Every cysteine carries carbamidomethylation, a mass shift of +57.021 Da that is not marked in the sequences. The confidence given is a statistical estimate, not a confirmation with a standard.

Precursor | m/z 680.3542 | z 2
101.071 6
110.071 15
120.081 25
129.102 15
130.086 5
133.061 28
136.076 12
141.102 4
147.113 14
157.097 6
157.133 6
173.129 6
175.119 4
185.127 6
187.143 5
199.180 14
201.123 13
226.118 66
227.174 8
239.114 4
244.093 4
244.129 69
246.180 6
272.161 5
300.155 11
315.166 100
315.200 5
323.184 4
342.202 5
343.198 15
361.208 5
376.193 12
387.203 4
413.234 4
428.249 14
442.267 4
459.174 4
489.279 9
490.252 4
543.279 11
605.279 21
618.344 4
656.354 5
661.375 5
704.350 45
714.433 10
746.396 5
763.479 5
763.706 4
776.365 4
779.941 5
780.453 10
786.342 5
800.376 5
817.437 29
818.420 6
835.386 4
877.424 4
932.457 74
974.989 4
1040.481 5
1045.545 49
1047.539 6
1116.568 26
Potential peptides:
1) (carb)-SLALDIVDEDVK (high, 99%)
Calculated mass: 1358.6929 Da | Bond coverage: 10 of 11 | Protein match: Myb-related protein B (MYBL2, P10244) | Position in protein: 585-596 | Species: Homo sapiens | Residues the ladder does not order: S1-L2
Fragment ions: 147.113: y1; 246.180: y2; 361.208: y3; 490.252: y4; 605.279: y5; 704.350: y6; 817.437: y7; 932.457: y8; 1045.545: y9; 1116.568: y10; 244.129: b2; 315.166: b3; 428.249: b4; 543.279: b5; 656.354: b6; 129.102: y1-H2O; 130.086: y1-NH3; 343.198: y3-H2O; 226.118: b2-H2O; 157.133: internal LA-CO; 185.127: internal LA; 300.155: internal ALD; 342.202: internal LDI; 459.174: internal VDED

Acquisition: Sample source (organism): Homo sapiens. The sample: strain: U2OS; treatment: hydroxyurea; time: 2 h; extract: His10-SUMO-2 conjugate purification (denaturing). Proteolysis: trypsin. Fragmentation was carried out by HCD.